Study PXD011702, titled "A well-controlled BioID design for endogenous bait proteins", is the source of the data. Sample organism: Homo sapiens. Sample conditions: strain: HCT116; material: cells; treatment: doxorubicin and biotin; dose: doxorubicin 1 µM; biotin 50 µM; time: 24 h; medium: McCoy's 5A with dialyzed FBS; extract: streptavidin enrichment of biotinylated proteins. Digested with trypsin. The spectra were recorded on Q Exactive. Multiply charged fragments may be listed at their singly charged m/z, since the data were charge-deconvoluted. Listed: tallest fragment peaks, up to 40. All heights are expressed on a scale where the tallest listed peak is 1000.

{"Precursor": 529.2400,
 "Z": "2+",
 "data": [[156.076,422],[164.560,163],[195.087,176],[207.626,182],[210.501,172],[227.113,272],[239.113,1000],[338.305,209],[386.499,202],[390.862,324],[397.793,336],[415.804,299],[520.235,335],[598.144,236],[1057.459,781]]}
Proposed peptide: THTTM(ox)SGVAH 65% or other 35%
Neutral mass: 1056.465 Da
Peak annotations: y1 = 156.076 | y2 = 227.113 | b2 = 239.113 | p-H2O(2+) = 520.235